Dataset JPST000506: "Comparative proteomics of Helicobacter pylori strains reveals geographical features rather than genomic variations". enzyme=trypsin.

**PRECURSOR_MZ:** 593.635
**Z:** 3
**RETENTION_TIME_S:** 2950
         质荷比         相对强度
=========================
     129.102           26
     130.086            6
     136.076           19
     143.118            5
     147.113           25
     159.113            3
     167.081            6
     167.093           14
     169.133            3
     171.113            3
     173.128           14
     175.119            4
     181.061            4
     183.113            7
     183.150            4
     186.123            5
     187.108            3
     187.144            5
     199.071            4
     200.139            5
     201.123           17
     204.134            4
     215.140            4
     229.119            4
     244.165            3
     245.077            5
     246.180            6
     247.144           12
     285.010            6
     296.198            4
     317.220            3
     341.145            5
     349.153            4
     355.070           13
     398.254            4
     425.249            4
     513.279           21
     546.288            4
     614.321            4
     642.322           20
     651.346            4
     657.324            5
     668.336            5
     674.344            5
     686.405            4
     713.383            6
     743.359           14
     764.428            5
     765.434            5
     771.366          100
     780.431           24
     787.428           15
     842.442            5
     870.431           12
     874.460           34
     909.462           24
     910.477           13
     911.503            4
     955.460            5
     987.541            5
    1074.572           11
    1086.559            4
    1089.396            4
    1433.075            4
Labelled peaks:
y(1) +K	147.11
y(2) +V	246.18
y(7)	780.43
y(8) +E	909.46
b(3) +[+57.0215]-RLA	398.25
b(4) +D	513.28
b(5) +E	642.32
b(6) +E	771.37
b(7) +V	870.43
y(1)-18	129.10
y(1)-17	130.09
a(7)	842.44
int NSF	349.15
Putative IDs:
1. [+57.0215]-RLADEEVESVNSFVK (likely, 70%)